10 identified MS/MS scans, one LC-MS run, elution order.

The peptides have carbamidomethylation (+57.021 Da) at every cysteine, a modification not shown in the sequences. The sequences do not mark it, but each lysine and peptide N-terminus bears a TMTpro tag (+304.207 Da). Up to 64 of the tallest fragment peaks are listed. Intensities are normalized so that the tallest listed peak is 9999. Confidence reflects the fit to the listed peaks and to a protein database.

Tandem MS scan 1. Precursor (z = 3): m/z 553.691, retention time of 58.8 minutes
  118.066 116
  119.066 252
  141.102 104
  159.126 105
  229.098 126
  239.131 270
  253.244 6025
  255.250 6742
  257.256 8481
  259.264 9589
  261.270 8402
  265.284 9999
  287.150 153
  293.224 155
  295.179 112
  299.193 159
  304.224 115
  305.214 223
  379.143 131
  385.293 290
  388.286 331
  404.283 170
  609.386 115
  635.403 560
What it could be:
1) VSTKPSK (prob. 0.90)
Explained intensity: 2%; Backbone bonds with an ion: 2 of 6; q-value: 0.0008; Protein match: Trifunctional enzyme subunit alpha, mitochondrial (Hadha, G3GXQ3); Species: Cricetulus griseus
Identified fragments: y3 (635.403) | b1 (404.283) | tag ion (305.214)

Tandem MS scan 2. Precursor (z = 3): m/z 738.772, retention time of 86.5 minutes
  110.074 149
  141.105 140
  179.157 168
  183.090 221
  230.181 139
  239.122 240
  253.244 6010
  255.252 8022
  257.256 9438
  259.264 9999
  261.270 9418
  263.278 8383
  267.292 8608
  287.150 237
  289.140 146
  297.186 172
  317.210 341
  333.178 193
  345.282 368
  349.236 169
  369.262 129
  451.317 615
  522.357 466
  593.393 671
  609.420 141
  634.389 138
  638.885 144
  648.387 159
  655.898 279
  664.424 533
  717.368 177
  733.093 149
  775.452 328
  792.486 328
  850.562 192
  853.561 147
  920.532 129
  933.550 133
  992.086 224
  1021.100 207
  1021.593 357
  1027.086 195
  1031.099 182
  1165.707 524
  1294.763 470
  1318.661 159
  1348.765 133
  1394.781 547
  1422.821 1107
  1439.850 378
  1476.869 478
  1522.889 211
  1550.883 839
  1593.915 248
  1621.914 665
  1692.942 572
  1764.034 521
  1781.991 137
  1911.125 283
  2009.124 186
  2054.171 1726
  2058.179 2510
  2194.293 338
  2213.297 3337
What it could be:
1) KLWEEQQAAAK (prob. 0.90)
Explained intensity: 10%; Backbone bonds with an ion: 8 of 10; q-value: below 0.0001
Identified fragments: y1 (451.317) | y2 (522.357) | y3 (593.393) | y4 (664.424) | y5 (792.486) | y6 (920.532) | b1^2 (369.262) | b4 (1165.707) | b5 (1294.763) | b6 (1422.821) | b7 (1550.883) | b8 (1621.914) | b9 (1692.942) | y5-NH3 (775.452) | b5-H2O^2 (638.885) | a7 (1522.889) | a8 (1593.915) | parent-NH3^3 (733.093)

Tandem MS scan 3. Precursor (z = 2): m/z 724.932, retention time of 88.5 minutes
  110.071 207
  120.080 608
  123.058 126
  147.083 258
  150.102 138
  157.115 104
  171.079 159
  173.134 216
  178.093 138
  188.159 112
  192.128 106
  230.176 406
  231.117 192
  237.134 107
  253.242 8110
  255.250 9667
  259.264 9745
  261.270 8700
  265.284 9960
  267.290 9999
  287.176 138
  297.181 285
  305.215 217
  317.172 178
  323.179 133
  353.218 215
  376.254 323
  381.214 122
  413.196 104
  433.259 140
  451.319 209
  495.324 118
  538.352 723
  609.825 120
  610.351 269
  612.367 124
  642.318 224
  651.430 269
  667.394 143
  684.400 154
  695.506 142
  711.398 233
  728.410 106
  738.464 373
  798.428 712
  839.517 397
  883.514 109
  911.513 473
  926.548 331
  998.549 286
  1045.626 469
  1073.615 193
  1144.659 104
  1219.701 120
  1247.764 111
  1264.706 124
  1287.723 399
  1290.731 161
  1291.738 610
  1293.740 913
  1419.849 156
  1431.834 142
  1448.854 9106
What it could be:
1) AFSTSISK (prob. 0.90)
Explained intensity: 19%; Backbone bonds with an ion: 7 of 7; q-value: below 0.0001; Protein match: Phenylalanine--tRNA ligase alpha subunit (Farsa, G3HCX7); Species: Cricetulus griseus
Identified fragments: y1 (451.319) | y2 (538.352) | y3 (651.430) | y4 (738.464) | y5 (839.517) | y6 (926.548) | y7 (1073.615) | b1 (376.254) | b3 (610.351) | b4 (711.398) | b5 (798.428) | b6 (911.513) | b7 (998.549) | a2 (495.324) | a6 (883.514) | parent (1448.854) | immonium F (120.080) | tag ion (305.215)

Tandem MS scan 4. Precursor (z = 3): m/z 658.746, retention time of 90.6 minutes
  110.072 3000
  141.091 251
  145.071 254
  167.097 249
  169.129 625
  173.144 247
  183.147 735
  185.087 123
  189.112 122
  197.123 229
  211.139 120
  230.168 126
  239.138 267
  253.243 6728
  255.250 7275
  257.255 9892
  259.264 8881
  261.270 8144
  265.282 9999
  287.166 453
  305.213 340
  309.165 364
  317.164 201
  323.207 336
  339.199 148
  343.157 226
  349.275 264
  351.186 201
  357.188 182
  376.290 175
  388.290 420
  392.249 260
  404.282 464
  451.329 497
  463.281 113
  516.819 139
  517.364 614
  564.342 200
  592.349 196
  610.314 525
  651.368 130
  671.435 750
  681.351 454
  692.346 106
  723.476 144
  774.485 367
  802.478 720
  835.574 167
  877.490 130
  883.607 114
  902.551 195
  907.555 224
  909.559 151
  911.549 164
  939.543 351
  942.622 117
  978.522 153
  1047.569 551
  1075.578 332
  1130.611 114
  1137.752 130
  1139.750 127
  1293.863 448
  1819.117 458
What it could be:
1) SMSAPVTLKK (prob. 0.90)
Explained intensity: 3%; Backbone bonds with an ion: 6 of 9; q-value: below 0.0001
Identified fragments: y2 (883.607) | y6 (1293.863) | b1 (392.249) | b3 (610.314) | b4 (681.351) | b6 (877.490) | b7 (978.522) | tag ion (305.213)

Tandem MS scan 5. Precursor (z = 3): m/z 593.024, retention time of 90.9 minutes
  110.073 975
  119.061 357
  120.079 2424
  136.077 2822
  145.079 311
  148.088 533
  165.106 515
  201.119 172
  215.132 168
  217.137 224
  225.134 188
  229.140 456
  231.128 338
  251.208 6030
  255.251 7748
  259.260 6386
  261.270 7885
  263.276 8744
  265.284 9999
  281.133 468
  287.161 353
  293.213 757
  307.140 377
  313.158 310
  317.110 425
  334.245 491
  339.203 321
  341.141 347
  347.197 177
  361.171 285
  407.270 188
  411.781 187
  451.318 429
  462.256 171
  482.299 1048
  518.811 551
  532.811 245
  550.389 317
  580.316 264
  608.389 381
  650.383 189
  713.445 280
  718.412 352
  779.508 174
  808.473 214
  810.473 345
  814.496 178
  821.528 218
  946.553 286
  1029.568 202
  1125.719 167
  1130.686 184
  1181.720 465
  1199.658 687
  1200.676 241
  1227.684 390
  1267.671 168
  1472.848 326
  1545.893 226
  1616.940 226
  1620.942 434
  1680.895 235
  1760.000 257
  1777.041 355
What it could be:
1) RFQINTYVK (prob. 0.90)
Explained intensity: 11%; Backbone bonds with an ion: 5 of 8; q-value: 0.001
Identified fragments: y1 (451.318) | y2 (550.389) | y3 (713.445) | y4 (814.496) | b2 (608.389) | b6^2 (532.811) | b7 (1227.684) | b5-NH3 (946.553) | immonium F (120.079) | immonium Y (136.077)

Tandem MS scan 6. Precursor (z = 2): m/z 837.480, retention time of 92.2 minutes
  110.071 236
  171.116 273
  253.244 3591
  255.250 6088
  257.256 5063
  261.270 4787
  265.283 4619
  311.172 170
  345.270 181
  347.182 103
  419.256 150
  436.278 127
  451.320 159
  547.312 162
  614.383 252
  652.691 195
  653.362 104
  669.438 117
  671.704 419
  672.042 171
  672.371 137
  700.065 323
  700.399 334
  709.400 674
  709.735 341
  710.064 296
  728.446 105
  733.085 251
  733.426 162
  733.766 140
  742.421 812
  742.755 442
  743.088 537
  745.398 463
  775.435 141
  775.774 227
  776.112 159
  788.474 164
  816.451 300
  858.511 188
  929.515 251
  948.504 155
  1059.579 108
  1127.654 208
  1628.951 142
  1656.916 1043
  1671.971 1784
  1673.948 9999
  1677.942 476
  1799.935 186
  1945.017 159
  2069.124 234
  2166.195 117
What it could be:
1) NQPTAMLYK (prob. 0.90)
Explained intensity: 24%; Backbone bonds with an ion: 5 of 8; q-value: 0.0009
Identified fragments: y1 (451.320) | y2 (614.383) | y4 (858.511) | y7 (1127.654) | b1 (419.256) | b2 (547.312) | b5 (816.451) | parent (1673.948)

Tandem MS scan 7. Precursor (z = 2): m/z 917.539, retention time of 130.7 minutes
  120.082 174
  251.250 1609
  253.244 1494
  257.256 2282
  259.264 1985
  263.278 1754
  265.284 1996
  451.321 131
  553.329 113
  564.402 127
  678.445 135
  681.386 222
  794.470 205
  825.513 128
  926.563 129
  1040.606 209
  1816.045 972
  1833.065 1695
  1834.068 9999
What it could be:
1) TFQINTFNLK (prob. 0.90)
Explained intensity: 46%; Backbone bonds with an ion: 8 of 9; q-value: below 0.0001
Identified fragments: y1 (451.321) | y2 (564.402) | y3 (678.445) | y4 (825.513) | y5 (926.563) | y6 (1040.606) | b2 (553.329) | b3 (681.386) | b4 (794.470) | parent (1834.068) | immonium F (120.082)

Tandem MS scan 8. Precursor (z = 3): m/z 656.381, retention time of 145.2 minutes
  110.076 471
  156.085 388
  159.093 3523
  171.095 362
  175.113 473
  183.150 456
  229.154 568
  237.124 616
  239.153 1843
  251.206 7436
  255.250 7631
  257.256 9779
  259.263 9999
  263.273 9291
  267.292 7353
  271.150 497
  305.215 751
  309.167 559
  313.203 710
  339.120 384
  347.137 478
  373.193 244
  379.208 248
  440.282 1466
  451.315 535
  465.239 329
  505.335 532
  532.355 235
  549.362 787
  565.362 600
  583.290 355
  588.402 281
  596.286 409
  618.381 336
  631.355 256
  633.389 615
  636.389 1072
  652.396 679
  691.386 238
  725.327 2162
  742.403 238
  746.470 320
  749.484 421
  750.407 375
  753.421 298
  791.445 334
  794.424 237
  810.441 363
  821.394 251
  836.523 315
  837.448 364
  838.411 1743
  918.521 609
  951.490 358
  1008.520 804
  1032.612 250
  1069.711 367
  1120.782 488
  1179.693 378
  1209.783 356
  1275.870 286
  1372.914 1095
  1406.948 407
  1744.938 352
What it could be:
1) CMELIGLPLANK (prob. 0.90)
Explained intensity: 11%; Backbone bonds with an ion: 10 of 11; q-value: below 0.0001
Identified fragments: y1 (451.315) | y2 (565.362) | y3 (636.389) | y4 (749.484) | b1 (465.239) | b2 (596.286) | b3 (725.327) | b4 (838.411) | b5 (951.490) | b6 (1008.520) | tag ion (305.215)

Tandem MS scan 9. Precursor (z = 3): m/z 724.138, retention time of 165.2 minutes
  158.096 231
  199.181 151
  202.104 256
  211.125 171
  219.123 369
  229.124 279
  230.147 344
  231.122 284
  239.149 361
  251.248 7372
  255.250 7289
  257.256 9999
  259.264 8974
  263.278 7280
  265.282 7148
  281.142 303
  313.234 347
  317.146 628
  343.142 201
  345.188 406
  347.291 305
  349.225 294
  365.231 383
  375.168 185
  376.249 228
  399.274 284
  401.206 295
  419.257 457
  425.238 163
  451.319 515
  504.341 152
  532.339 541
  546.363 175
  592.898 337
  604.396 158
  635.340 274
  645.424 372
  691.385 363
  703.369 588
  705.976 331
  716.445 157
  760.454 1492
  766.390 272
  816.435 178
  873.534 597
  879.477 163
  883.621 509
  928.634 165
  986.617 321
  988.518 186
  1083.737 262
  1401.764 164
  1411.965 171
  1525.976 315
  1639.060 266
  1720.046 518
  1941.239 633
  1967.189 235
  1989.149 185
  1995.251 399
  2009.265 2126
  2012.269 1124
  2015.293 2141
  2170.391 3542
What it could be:
1) NILDIITSLKK (prob. 0.90)
Explained intensity: 13%; Backbone bonds with an ion: 9 of 10; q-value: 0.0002
Identified fragments: y1 (451.319) | y2 (883.621) | y4 (1083.737) | y5^2 (592.898) | y7^2 (705.976) | y8 (1525.976) | y9 (1639.060) | b1 (419.257) | b2 (532.339) | b3 (645.424) | b4 (760.454) | b5 (873.534) | b6 (986.617) | a2 (504.341) | parent (2170.391)

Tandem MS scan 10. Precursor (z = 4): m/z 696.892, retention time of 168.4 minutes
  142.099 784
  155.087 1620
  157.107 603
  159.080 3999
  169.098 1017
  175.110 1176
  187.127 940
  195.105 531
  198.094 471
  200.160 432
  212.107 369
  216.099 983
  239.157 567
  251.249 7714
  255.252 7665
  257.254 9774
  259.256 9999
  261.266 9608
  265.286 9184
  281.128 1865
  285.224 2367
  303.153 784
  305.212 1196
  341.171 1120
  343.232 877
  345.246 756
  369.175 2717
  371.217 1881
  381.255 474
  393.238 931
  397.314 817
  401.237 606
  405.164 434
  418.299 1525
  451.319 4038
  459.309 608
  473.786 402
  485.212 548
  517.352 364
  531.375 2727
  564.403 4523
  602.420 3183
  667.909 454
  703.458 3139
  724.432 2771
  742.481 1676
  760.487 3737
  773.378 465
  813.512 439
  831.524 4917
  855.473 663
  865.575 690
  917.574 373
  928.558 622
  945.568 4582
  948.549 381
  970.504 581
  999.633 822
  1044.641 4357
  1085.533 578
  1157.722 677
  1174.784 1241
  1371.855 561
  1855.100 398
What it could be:
1) ILATGANVILTTGGIDDMCLK (prob. 0.99)
Explained intensity: 35%; Backbone bonds with an ion: 16 of 20; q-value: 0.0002; Protein match: T-complex protein 1 subunit alpha (TCP1, P18279); Species: Cricetulus griseus
Identified fragments: y1 (451.319) | y2 (564.403) | y3 (724.432) | y4 (855.473) | y5 (970.504) | y6 (1085.533) | b1 (418.299) | b2 (531.375) | b3 (602.420) | b4 (703.458) | b5 (760.487) | b6 (831.524) | b7 (945.568) | b8 (1044.641) | b9 (1157.722) | b11 (1371.855) | b5-H2O (742.481) | b6-H2O (813.512) | a7 (917.574) | internal-TGG (216.099) | internal-MCL (405.164) | tag ion (305.212)

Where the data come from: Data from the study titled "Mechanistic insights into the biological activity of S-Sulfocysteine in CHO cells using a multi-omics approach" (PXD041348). The sample was obtained from Cricetulus griseus. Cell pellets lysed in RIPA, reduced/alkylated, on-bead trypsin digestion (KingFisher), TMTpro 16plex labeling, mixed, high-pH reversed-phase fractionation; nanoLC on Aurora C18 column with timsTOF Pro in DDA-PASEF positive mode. Sample conditions: run type: fraction series; strain: CHO-K1 GS; material: cells; extract: tryptic peptides, high pH reversed-phase fraction; fraction: fraction 4. The protease used was trypsin. The mass spectrometer was timsTOF Pro.